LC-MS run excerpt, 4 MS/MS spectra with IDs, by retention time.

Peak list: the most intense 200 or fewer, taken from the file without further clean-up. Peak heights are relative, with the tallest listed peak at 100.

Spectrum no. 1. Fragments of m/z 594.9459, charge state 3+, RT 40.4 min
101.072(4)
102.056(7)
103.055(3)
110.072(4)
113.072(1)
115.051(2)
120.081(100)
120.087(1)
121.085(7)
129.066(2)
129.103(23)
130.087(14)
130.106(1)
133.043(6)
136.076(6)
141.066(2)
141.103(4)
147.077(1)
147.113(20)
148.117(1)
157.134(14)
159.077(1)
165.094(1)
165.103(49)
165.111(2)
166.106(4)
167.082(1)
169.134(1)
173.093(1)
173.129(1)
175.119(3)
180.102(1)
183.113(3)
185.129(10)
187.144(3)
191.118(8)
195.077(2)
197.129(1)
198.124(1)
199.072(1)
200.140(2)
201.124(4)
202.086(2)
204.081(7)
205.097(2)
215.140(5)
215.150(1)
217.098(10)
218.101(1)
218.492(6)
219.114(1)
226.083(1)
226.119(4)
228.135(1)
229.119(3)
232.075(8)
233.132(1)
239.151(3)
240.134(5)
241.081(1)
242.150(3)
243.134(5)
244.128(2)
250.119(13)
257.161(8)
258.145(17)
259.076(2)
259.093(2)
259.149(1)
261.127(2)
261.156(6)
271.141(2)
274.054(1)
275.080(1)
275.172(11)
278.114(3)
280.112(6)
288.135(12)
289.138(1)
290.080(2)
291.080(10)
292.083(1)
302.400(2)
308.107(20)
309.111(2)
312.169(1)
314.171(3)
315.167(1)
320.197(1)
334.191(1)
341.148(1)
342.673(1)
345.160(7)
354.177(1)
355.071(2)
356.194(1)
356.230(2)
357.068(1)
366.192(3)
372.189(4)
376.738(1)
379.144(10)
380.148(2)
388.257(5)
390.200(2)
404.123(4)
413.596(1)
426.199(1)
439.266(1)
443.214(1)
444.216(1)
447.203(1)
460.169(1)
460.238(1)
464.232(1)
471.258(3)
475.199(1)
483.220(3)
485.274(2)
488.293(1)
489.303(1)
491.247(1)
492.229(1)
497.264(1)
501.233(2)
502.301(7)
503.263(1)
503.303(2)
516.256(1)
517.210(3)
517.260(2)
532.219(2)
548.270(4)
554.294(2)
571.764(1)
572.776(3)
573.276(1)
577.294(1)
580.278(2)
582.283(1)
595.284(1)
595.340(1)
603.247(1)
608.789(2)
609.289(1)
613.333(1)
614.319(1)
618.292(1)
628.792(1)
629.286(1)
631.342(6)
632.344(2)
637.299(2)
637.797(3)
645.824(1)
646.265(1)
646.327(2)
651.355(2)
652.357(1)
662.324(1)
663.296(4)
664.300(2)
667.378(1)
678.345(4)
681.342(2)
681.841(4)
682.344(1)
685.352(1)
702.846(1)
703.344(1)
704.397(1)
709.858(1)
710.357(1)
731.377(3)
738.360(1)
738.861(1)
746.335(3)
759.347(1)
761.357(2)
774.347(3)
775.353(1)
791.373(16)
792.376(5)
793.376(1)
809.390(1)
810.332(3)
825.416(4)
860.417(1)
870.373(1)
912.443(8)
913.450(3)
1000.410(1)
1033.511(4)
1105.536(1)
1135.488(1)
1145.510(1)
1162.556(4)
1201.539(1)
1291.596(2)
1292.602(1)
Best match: IDK[GG]LM[Oxidation]IEM[Oxidation]DGTENK
Match confidence: strong
Calculated monoisotopic mass: 1781.8176 Da
Taxon: Homo sapiens
Precursor neutral mass: 1781.816 Da
Ion assignments:
| m/z | ion |
|---|---|
| 147.113 | y(1) |
| 261.156 | y(2) |
| 390.200 | y(3) |
| 491.247 | y(4) |
| 548.270 | y(5) |
| 663.296 | y(6) |
| 810.332 | y(7) |
| 229.119 | b(2) |
| 471.258 | b(3) |
| 731.377 | b(5) |
| 366.192 | b(5)(2+) |
| 618.292 | b(9)(2+) |
| 129.103 | y(1)-H2O |
| 130.087 | y(1)-NH3 |
| 244.128 | y(2)-NH3 |
| 372.189 | y(3)-H2O |
| 646.265 | y(6)-NH3 |
| 746.335 | y(7)-CH4SO |
| 667.378 | b(5)-CH4SO |
| 637.797 | b(10)-H2O(2+) |
| 201.124 | a(2) |
| 102.056 | imm. E |
| 130.106 | y(1)-H2O 13C |
| 148.117 | y(1) 13C |
| 664.300 | y(6) 13C |

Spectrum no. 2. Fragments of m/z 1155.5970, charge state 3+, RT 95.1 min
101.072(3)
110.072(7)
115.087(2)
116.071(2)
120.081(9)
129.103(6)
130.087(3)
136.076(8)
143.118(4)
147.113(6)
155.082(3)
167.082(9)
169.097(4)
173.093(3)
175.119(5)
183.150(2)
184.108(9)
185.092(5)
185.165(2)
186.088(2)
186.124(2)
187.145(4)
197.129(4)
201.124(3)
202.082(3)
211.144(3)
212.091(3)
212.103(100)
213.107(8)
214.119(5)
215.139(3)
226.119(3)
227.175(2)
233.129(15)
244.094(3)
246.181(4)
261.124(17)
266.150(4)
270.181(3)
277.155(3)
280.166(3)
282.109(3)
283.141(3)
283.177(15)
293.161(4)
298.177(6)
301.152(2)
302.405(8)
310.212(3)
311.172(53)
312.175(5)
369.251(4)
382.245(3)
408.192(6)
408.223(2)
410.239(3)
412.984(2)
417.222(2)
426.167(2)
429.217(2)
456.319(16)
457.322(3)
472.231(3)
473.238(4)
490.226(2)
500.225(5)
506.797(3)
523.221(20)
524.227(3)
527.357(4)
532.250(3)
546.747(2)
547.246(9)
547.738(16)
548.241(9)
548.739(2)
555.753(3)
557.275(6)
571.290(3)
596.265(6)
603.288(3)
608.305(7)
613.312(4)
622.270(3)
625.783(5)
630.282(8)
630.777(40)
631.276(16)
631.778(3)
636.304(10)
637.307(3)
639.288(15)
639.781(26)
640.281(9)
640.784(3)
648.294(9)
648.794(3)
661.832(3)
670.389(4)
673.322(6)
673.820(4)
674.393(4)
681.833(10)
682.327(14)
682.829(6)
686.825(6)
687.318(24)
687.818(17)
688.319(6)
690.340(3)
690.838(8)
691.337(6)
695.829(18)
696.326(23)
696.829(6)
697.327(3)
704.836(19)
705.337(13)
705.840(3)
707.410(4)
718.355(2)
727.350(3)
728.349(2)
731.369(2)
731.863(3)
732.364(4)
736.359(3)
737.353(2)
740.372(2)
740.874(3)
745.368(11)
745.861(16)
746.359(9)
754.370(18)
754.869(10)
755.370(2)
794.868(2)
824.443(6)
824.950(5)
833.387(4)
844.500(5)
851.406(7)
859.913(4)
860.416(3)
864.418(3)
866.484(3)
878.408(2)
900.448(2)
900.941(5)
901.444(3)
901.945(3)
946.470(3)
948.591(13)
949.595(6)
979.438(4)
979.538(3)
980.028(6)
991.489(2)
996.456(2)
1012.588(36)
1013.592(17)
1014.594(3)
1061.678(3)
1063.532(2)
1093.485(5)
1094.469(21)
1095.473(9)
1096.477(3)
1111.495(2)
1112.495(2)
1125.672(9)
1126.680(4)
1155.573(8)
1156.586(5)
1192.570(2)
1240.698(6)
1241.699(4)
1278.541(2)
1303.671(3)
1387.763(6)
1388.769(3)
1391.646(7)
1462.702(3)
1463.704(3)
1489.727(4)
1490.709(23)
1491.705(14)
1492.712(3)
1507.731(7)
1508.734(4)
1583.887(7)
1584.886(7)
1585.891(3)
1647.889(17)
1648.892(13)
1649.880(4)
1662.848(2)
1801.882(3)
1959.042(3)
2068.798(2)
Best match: QGPPHINHDDPSLVPNVPYFDLPAGLM[Oxidation]APLVK
Match confidence: very strong
Calculated monoisotopic mass: 3463.7598 Da
Taxon: Homo sapiens
Precursor neutral mass: 3463.769 Da
Ion assignments:
| m/z | ion |
|---|---|
| 147.113 | y(1) |
| 246.181 | y(2) |
| 456.319 | y(4) |
| 527.357 | y(5) |
| 674.393 | y(6) |
| 844.500 | y(8) |
| 1012.588 | y(10) |
| 506.797 | y(10)(2+) |
| 1125.672 | y(11) |
| 1240.698 | y(12) |
| 1387.763 | y(13) |
| 1647.889 | y(15) |
| 824.443 | y(15)(2+) |
| 186.088 | b(2) |
| 283.141 | b(3) |
| 1111.495 | b(10) |
| 648.294 | b(12)(2+) |
| 704.836 | b(13)(2+) |
| 1507.731 | b(14) |
| 754.370 | b(14)(2+) |
| 859.913 | b(16)(2+) |
| 129.103 | y(1)-H2O |
| 130.087 | y(1)-NH3 |
| 948.591 | y(10)-CH4SO |
| 1061.678 | y(11)-CH4SO |
| 1583.887 | y(15)-CH4SO |
| 500.225 | b(5)-NH3 |
| 613.312 | b(6)-NH3 |
| 727.350 | b(7)-NH3 |
| 864.418 | b(8)-NH3 |
| 979.438 | b(9)-NH3 |
| 490.226 | b(9)-NH3(2+) |
| 1093.485 | b(10)-H2O |
| 1094.469 | b(10)-NH3 |
| 547.246 | b(10)-H2O(2+) |
| 547.738 | b(10)-NH3(2+) |
| 596.265 | b(11)-NH3(2+) |
| 1278.541 | b(12)-NH3 |
| 639.288 | b(12)-H2O(2+) |
| 639.781 | b(12)-NH3(2+) |
| 1391.646 | b(13)-NH3 |
| 695.829 | b(13)-H2O(2+) |
| 696.326 | b(13)-NH3(2+) |
| 1489.727 | b(14)-H2O |
| 1490.709 | b(14)-NH3 |
| 745.368 | b(14)-H2O(2+) |
| 745.861 | b(14)-NH3(2+) |
| 851.406 | b(16)-NH3(2+) |
| 900.448 | b(17)-H2O(2+) |
| 900.941 | b(17)-NH3(2+) |
| 101.072 | a(1) |
| 155.082 | int(GP) |
| 167.082 | int(PS-H2O) |
| 169.097 | int(PA) |
| 183.150 | int(LP-CO) |
| 184.108 | int(PN-CO) |
| 185.092 | int(PS) |
| 186.124 | int(NV-CO) |
| 197.129 | int(VP) |
| 201.124 | int(SL) |
| 211.144 | int(LP) |
| 212.103 | int(PN) |
| 214.119 | int(NV) |
| 226.119 | int(PAG) |
| 233.129 | int(PY-CO) |
| 261.124 | int(PY) |
| 280.166 | int(PSL-H2O) |
| 298.177 | int(PSL) |
| 310.212 | int(LVP) |
| 311.172 | int(VPN) |
| 408.192 | int(PYF) |
| 408.223 | int(PNVP) |
| 410.239 | int(VPNV) |
| 426.167 | int(YFD) |
| 429.217 | int(LM[Oxidation]AP) |
| 473.238 | int(FDLP) |
| 523.221 | int(PYFD) |
| 557.275 | int(PAGLM[Oxidation]A) |
| 571.290 | int(PNVPY) |
| 636.304 | int(PYFDL) |
| 718.355 | int(PNVPYF) |
| 110.072 | imm. H |
| 120.081 | imm. F |
| 136.076 | imm. Y |
| 213.107 | int(PN) 13C |
| 312.175 | int(VPN) 13C |
| 457.322 | y(4) 13C |
| 524.227 | int(PYFD) 13C |
| 548.241 | b(10)-NH3(2+) 13C |
| 548.739 | b(10)-NH3(2+) 13C2 |
| 637.307 | int(PYFDL) 13C |
| 640.281 | b(12)-NH3(2+) 13C |
| 640.784 | b(12)-NH3(2+) 13C2 |
| 648.794 | b(12)(2+) 13C |
| 696.829 | b(13)-NH3(2+) 13C |
| 697.327 | b(13)-NH3(2+) 13C2 |
| 705.337 | b(13)(2+) 13C |
| 705.840 | b(13)(2+) 13C2 |
| 728.349 | b(7)-NH3 13C |
| 746.359 | b(14)-NH3(2+) 13C |
| 754.869 | b(14)(2+) 13C |
| 755.370 | b(14)(2+) 13C2 |
| 824.950 | y(15)(2+) 13C |
| 860.416 | b(16)(2+) 13C |
| 901.444 | b(17)-NH3(2+) 13C |
| 901.945 | b(17)-NH3(2+) 13C2 |
| 949.595 | y(10)-CH4SO 13C |
| 1013.592 | y(10) 13C |
| 1014.594 | y(10) 13C2 |
| 1095.473 | b(10)-NH3 13C |
| 1096.477 | b(10)-NH3 13C2 |
| 1112.495 | b(10) 13C |
| 1126.680 | y(11) 13C |
| 1241.699 | y(12) 13C |
| 1388.769 | y(13) 13C |
| 1491.705 | b(14)-NH3 13C |
| 1492.712 | b(14)-NH3 13C2 |
| 1508.734 | b(14) 13C |
| 1584.886 | y(15)-CH4SO 13C |
| 1585.891 | y(15)-CH4SO 13C2 |
| 1648.892 | y(15) 13C |

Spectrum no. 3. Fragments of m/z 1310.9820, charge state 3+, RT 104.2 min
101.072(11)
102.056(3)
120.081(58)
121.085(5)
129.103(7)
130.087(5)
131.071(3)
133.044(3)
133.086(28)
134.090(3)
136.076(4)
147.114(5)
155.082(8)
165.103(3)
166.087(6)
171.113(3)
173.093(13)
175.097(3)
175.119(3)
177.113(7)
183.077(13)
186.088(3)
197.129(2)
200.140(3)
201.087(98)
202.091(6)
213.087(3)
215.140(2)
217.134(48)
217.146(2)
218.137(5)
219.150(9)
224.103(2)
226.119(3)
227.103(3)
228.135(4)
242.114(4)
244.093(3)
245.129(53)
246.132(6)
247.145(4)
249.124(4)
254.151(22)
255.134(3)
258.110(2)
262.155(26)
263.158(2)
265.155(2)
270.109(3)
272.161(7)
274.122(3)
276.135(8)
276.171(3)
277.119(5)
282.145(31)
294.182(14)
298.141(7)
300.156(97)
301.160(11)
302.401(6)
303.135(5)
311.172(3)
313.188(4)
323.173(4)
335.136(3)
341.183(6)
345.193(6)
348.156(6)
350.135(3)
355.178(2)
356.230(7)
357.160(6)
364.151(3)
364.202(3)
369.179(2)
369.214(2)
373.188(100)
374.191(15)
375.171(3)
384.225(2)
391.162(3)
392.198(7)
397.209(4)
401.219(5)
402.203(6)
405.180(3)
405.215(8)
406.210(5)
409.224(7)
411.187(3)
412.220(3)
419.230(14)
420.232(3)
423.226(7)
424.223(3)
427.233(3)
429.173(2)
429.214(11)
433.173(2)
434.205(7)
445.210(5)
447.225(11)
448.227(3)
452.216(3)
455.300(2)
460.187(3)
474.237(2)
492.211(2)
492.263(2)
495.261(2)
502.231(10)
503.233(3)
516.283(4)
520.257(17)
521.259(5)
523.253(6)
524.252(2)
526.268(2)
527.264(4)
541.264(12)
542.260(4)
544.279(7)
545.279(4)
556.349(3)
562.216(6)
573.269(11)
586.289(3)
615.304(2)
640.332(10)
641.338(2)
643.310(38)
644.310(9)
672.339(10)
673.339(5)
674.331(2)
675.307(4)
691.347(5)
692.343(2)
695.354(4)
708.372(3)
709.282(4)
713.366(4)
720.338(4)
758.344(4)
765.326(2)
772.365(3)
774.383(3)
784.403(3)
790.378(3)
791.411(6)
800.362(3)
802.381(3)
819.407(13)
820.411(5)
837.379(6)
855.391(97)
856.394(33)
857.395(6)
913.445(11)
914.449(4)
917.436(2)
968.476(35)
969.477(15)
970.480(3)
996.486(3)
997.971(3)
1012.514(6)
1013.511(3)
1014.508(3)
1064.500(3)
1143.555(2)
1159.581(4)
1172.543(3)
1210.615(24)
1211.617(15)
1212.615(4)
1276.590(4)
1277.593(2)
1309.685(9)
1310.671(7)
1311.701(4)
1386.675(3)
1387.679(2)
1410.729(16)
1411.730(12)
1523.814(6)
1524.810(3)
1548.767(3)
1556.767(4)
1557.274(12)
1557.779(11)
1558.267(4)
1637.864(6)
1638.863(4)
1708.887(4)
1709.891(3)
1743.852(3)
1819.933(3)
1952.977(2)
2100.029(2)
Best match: EAVFPFQPGSVAEVC[Carbamidomethyl]ITFDQANLTVK[GG]LPDGYEFK
Match confidence: very strong
Calculated monoisotopic mass: 3929.9186 Da
Taxon: Homo sapiens
Precursor neutral mass: 3929.924 Da
Ion assignments:
| m/z | ion |
|---|---|
| 147.114 | y(1) |
| 294.182 | y(2) |
| 423.226 | y(3) |
| 586.289 | y(4) |
| 643.310 | y(5) |
| 758.344 | y(6) |
| 855.391 | y(7) |
| 968.476 | y(8) |
| 1210.615 | y(9) |
| 1410.729 | y(11) |
| 1523.814 | y(12) |
| 1637.864 | y(13) |
| 1708.887 | y(14) |
| 1386.675 | y(23)(2+) |
| 1556.767 | y(27)(2+) |
| 201.087 | b(2) |
| 300.156 | b(3) |
| 447.225 | b(4) |
| 544.279 | b(5) |
| 691.347 | b(6) |
| 819.407 | b(7) |
| 1159.581 | b(11) |
| 129.103 | y(1)-H2O |
| 130.087 | y(1)-NH3 |
| 276.171 | y(2)-H2O |
| 405.215 | y(3)-H2O |
| 837.379 | y(7)-H2O |
| 1819.933 | y(15)-NH3 |
| 183.077 | b(2)-H2O |
| 282.145 | b(3)-H2O |
| 429.214 | b(4)-H2O |
| 526.268 | b(5)-H2O |
| 802.381 | b(7)-NH3 |
| 102.056 | a(1) |
| 173.093 | a(2) |
| 272.161 | a(3) |
| 419.230 | a(4) |
| 516.283 | a(5) |
| 791.411 | a(7) |
| 155.082 | int(PG) |
| 171.113 | int(AV) |
| 186.088 | int(AN) |
| 197.129 | int(IT-H2O) |
| 200.140 | int(NL-CO) |
| 213.087 | int(PD) |
| 215.140 | int(IT) |
| 217.134 | int(FP-CO) |
| 219.150 | int(VF-CO) |
| 224.103 | int(PGS-H2O) |
| 226.119 | int(QP) |
| 228.135 | int(NL) |
| 242.114 | int(PGS) |
| 244.093 | int(DQ) |
| 245.129 | int(FP) |
| 247.145 | int(VF) |
| 249.124 | int(TF) |
| 270.109 | int(PDG) |
| 274.122 | int(C[Carbamidomethyl]I) |
| 276.135 | int(FQ) |
| 277.119 | int(EF) |
| 341.183 | int(PGSV) |
| 350.135 | int(GYE) |
| 356.230 | int(K[GG]L) |
| 357.160 | int(C[Carbamidomethyl]IT-H2O) |
| 364.151 | int(TFD) |
| 373.188 | int(PFQ) |
| 375.171 | int(C[Carbamidomethyl]IT) |
| 391.162 | int(FDQ) |
| 392.198 | int(FPF) |
| 412.220 | int(PGSVA) |
| 427.233 | int(QANL) |
| 429.173 | int(DQAN) |
| 433.173 | int(PDGY) |
| 455.300 | int(VK[GG]L) |
| 460.187 | int(AEVC[Carbamidomethyl]) |
| 474.237 | int(VC[Carbamidomethyl]IT) |
| 492.211 | int(TFDQ) |
| 502.231 | int(EVC[Carbamidomethyl]I) |
| 520.257 | int(FPFQ) |
| 527.264 | int(PFQPG) |
| 541.264 | int(PGSVAE) |
| 556.349 | int(LTVK[GG]) |
| 562.216 | int(PDGYE) |
| 709.282 | int(PDGYEF) |
| 101.072 | imm. Q |
| 120.081 | imm. F |
| 133.044 | imm. C(cam) |
| 136.076 | imm. Y |
| 121.085 | imm. F 13C |
| 202.091 | b(2) 13C |
| 218.137 | int(FP-CO) 13C |
| 246.132 | int(FP) 13C |
| 301.160 | b(3) 13C |
| 374.191 | int(PFQ) 13C |
| 420.232 | a(4) 13C |
| 448.227 | b(4) 13C |
| 503.233 | int(EVC[Carbamidomethyl]I) 13C |
| 521.259 | int(FPFQ) 13C |
| 545.279 | b(5) 13C |
| 644.310 | y(5) 13C |
| 820.411 | b(7) 13C |
| 856.394 | y(7) 13C |
| 857.395 | y(7) 13C2 |
| 969.477 | y(8) 13C |
| 970.480 | y(8) 13C2 |
| 1211.617 | y(9) 13C |
| 1212.615 | y(9) 13C2 |
| 1411.730 | y(11) 13C |
| 1524.810 | y(12) 13C |
| 1557.274 | y(27)(2+) 13C |
| 1557.779 | y(27)(2+) 13C2 |
| 1558.267 | y(27)(2+) 13C3 |
| 1638.863 | y(13) 13C |
| 1709.891 | y(14) 13C |

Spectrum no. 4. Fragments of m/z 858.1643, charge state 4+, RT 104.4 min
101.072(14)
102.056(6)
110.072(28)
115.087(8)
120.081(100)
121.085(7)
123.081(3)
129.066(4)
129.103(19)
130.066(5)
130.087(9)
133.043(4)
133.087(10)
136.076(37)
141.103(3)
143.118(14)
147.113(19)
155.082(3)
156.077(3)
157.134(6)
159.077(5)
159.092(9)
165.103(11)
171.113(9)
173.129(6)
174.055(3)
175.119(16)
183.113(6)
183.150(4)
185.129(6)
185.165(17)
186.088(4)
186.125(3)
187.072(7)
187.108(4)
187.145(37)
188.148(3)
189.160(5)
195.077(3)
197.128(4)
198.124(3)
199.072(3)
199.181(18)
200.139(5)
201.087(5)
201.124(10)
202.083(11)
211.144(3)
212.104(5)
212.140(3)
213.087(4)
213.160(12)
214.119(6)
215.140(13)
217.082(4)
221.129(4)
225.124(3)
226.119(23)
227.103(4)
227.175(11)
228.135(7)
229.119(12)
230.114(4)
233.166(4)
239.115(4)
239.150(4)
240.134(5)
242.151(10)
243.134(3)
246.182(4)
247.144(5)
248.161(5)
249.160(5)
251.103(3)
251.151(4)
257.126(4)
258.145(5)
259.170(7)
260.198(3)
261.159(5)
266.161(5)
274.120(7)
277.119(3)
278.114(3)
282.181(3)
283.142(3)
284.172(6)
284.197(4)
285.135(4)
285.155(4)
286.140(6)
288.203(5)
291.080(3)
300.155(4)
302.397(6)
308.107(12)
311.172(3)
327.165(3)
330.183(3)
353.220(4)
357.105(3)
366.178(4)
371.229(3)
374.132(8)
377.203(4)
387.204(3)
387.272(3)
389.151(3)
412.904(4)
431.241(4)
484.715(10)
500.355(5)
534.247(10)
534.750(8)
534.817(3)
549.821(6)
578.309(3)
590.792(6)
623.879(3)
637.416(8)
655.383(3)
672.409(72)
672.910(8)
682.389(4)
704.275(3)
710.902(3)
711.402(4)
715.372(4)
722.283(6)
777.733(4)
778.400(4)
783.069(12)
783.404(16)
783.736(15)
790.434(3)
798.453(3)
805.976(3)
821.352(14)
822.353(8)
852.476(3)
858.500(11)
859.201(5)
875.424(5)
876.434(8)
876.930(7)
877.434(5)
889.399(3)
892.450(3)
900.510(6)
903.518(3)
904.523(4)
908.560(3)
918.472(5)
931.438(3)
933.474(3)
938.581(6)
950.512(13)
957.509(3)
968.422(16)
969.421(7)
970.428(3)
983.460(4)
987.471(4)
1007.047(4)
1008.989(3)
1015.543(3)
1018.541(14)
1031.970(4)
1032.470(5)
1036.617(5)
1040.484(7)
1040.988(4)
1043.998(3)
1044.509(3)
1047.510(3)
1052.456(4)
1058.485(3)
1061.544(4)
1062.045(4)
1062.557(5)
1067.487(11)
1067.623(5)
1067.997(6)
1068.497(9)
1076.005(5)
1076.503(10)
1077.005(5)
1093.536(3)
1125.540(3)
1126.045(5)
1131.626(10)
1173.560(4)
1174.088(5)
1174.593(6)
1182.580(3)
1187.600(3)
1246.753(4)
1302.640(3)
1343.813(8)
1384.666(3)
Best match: FC[Carbamidomethyl]LDADVFVLVANSESTLM[Oxidation]NTEK[GG]HFFHK
Match confidence: strong
Calculated monoisotopic mass: 3428.6169 Da
Taxon: Homo sapiens
Precursor neutral mass: 3428.628 Da
Ion assignments:
| m/z | ion |
|---|---|
| 147.113 | y(1) |
| 284.172 | y(2) |
| 431.241 | y(3) |
| 578.309 | y(4) |
| 715.372 | y(5) |
| 957.509 | y(6) |
| 1187.600 | y(8) |
| 875.424 | y(13)(2+) |
| 983.460 | y(15)(2+) |
| 1040.484 | y(16)(2+) |
| 1076.005 | y(17)(2+) |
| 1125.540 | y(18)(2+) |
| 308.107 | b(2) |
| 722.283 | b(6) |
| 821.352 | b(7) |
| 968.422 | b(8) |
| 1067.487 | b(9) |
| 129.103 | y(1)-H2O |
| 130.087 | y(1)-NH3 |
| 266.161 | y(2)-H2O |
| 931.438 | y(14)-NH3(2+) |
| 1031.970 | y(16)-NH3(2+) |
| 1043.998 | y(17)-CH4SO(2+) |
| 1093.536 | y(18)-CH4SO(2+) |
| 1173.560 | y(19)-NH3(2+) |
| 704.275 | b(6)-H2O |
| 284.197 | int(LVA) |
| 285.155 | int(VAN) |
| 300.155 | int(LDA) |
| 389.151 | int(C[Carbamidomethyl]LD) |
| 102.056 | imm. E |
| 110.072 | imm. H |
| 120.081 | imm. F |
| 133.043 | imm. C(cam) |
| 121.085 | imm. F 13C |
| 822.353 | b(7) 13C |
| 969.421 | b(8) 13C |
| 970.428 | b(8) 13C2 |
| 1032.470 | y(16)-NH3(2+) 13C |
| 1040.988 | y(16)(2+) 13C |
| 1068.497 | b(9) 13C |
| 1076.503 | y(17)(2+) 13C |
| 1077.005 | y(17)(2+) 13C2 |
| 1126.045 | y(18)(2+) 13C |
Further peaks fit a co-eluting peptide: DAVNWLGYAYLYIR [z=2] - y(1) 175.119, b(2) 187.072, b(3) 286.140, y(2) 288.203, y(6) 798.453, y(8) 1018.541, y(9) 1131.626

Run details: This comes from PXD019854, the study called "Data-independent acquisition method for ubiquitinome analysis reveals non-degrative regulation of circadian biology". organism=Homo sapiens. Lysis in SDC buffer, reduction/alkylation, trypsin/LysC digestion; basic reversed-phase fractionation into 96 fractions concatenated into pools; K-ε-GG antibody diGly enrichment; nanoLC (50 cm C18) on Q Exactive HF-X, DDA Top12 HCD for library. Sample conditions: strain: U2OS; material: cells; treatment: MG132 (proteasome inhibitor); dose: 10 µM; time: 4 h; medium: DMEM with 10% fetal bovine serum; extract: diGly (K-ε-GG) antibody enrichment; fraction: pool P2. Proteins were cut into peptides with trypsin. Fragmentation by HCD.